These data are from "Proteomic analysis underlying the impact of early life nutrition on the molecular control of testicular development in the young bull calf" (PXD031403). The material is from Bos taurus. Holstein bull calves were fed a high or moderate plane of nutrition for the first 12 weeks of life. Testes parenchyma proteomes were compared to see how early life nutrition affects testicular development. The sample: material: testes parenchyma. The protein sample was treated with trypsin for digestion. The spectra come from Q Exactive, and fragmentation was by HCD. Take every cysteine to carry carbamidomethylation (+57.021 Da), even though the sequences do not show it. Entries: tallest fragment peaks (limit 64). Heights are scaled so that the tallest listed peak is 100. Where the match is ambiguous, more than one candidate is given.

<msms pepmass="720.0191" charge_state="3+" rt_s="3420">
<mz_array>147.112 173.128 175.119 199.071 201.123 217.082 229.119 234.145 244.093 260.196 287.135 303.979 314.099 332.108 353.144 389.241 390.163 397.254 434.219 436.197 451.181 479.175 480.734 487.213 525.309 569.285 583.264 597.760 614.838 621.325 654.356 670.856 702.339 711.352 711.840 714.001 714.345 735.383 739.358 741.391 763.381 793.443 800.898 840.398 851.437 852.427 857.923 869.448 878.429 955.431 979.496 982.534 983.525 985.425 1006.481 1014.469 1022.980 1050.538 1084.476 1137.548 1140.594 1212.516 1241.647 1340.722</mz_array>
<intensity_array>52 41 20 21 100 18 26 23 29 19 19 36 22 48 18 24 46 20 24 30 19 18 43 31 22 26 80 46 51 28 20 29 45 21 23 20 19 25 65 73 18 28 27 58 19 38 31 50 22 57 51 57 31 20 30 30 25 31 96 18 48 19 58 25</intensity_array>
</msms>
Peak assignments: y1 +K at 147.112; y2 +I at 260.196; y3 +H at 397.254; y4 +Q at 525.309; y5 +E at 654.356; y6 +S at 741.391; y7 +Q at 869.448; y8 +L at 982.534; y10 +SA at 1140.594; y11 +T at 1241.647; y11^2 at 621.325; y12 +V at 1340.722; y12^2 at 670.856; y13^2 +E at 735.383; y14^2 +M at 800.898; y15^2 +N at 857.923; y18^2 +SNE at 1022.980; b2 +LS at 201.123; b18^2 at 1006.481; y7-H2O at 851.437; y7-NH3 at 852.427; y18-NH3^2 at 1014.469; a2 at 173.128; p-NH3^3 at 714.345
Plausible peptides:
  LSNENMEVTSALQSEQHIK - 99%
PTMs: none | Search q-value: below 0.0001 | Taxon: Bos taurus
Apparently also in the isolation window: DLQEDTGVFTCR (2+), giving y1 at 175.119; b2 at 229.119; y3 at 436.197; y4 at 583.264; y6 at 739.358; y7 at 840.398; y8 at 955.431; y9 at 1084.476